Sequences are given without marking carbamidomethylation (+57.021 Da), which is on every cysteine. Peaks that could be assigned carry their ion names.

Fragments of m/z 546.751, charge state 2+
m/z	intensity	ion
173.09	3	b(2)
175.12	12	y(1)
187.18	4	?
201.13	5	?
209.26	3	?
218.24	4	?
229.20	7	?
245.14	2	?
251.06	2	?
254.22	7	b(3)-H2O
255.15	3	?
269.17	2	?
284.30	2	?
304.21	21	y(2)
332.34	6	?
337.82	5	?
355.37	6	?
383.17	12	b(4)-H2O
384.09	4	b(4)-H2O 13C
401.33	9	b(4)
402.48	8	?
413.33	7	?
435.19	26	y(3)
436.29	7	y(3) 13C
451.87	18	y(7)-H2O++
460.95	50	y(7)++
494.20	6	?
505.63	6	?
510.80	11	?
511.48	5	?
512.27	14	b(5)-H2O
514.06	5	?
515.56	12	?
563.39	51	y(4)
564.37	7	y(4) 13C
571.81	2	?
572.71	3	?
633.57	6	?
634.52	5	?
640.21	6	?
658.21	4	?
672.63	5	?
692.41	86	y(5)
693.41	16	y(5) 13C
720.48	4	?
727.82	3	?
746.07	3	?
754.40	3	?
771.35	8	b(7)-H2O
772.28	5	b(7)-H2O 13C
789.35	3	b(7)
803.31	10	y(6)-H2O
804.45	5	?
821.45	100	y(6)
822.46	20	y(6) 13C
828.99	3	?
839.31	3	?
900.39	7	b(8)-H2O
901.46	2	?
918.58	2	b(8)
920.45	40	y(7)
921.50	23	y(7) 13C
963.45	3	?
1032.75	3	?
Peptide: ATVEEQMER, almost certain
Modifications: none
Monoisotopic mass: 1091.4917 Da
Intensity explained: 76%
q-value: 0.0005
From protein: Surfactin synthase subunit 2 (srfAB, Q04747)
Organism: Bacillus subtilis
Order taken from the database: A1-T2

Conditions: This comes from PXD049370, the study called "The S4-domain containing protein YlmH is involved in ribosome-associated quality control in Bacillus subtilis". organism=Bacillus subtilis subsp. subtilis str. 168. Protein cleavage by trypsin. For these measurements the instrument was Q Exactive Plus. Low-resolution MS/MS; allow 0.5 m/z on fragment masses.